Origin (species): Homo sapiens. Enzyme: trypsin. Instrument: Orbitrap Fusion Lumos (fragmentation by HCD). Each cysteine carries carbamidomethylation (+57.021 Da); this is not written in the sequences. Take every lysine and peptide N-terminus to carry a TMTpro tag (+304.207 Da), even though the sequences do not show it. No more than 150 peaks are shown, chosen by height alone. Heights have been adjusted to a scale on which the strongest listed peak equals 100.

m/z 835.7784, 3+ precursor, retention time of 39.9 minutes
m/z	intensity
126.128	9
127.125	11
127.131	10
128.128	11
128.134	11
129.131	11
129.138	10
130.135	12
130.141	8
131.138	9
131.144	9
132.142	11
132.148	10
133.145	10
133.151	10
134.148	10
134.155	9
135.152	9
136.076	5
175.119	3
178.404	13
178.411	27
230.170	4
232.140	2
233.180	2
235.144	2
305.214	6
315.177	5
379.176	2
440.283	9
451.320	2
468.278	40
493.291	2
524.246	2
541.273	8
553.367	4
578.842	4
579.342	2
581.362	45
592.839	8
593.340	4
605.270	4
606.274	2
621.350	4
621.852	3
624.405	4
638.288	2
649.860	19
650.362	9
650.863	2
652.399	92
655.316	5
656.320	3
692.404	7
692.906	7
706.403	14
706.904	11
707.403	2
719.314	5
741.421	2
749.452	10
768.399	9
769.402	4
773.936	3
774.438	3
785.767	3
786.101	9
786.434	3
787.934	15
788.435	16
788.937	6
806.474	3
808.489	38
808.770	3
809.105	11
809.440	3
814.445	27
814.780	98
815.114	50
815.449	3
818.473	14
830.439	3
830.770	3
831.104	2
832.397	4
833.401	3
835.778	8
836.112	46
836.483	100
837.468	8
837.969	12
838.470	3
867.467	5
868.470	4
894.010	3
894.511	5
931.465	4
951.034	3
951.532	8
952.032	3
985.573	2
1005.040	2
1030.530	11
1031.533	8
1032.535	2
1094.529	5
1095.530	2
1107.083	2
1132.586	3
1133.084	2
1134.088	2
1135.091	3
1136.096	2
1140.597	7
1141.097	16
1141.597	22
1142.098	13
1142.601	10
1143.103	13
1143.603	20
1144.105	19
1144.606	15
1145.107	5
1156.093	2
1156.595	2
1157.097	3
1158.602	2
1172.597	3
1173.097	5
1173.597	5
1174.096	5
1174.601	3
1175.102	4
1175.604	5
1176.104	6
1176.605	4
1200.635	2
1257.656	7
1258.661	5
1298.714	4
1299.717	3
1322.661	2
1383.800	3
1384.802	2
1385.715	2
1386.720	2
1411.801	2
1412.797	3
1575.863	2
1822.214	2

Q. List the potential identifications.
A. ERPALNAQGGIYVINPEM[Oxidation]GR
Certainty: confident

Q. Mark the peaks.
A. 814.445 p-CH4SO+++, 649.860 b10++, 788.435 b12++ isotope, 787.934 b12++, 706.403 b11++, 130.135 reporter, 837.969 b13++ isotope, 706.904 b11++ isotope, 132.142 reporter, 128.134 reporter, 127.125 reporter, 1030.530 y9-CH4SO+, 129.131 reporter, 128.128 reporter, 134.148 reporter, 133.145 reporter, 127.131 reporter, 133.151 reporter, 129.138 reporter, 132.148 reporter, 650.362 b10++ isotope, 131.138 reporter, 134.155 reporter, 131.144 reporter, 768.399 y7-CH4SO+, 126.128 reporter, 135.152 reporter, 130.141 reporter, 541.273 y5-CH4SO+, 592.839 b8++, 1031.533 y9-CH4SO+ isotope, 837.468 b13++, 835.778 p+++, 1257.656 y12-CH4SO+, 305.214 cleaved tag, 788.937 b12++ 2nd isotope, 1258.661 y12-CH4SO+ isotope, 894.511 b14++ isotope, 1094.529 y9+, 655.316 y6-CH4SO+, 867.467 y8-CH4SO+, 719.314 y6+, 315.177 y3-CH4SO+, 136.076 imm. Y, 832.397 y7+, 621.350 b9++, 1298.714 b10+, 593.340 b8++ isotope, 605.270 y5+, 769.402 y7-CH4SO+ isotope, 868.470 y8-CH4SO+ isotope, 931.465 y8+, 894.010 b14++, 838.470 b13++ 2nd isotope, 833.401 y7+ isotope, 1383.800 a11+, 175.119 y1+, 1299.717 b10+ isotope, 621.852 b9++ isotope, 951.034 b15++, 656.320 y6-CH4SO+ isotope, 1412.797 b11+ isotope, 1200.635 y11-CH4SO+, 1411.801 b11+, 1384.802 a11+ isotope, 232.140 y2+, 650.863 b10++ 2nd isotope, 1095.530 y9+ isotope, 379.176 y3+, 707.403 b11++ 2nd isotope, 493.291 b6++, 741.421 b4-NH3+, 1385.715 y13-CH4SO+, 1386.720 y13-CH4SO+ isotope, 606.274 y5+ isotope, 1032.535 y9-CH4SO+ 2nd isotope, 985.573 b6+

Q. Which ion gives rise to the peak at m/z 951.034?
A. The ion b15++ accounts for m/z 951.034: the first 15 residues (ERPALNAQGGIYVIN), charge 2+.

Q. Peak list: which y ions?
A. y1, y2, y3, y5, y6, y7, y8 and y9.

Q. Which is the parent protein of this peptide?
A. Microfibril-associated glycoprotein 3 (MFAP3, P55082), residues 273 to 292.

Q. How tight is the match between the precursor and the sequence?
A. Calculated m/z 835.7783 implies an error of +0.1 ppm.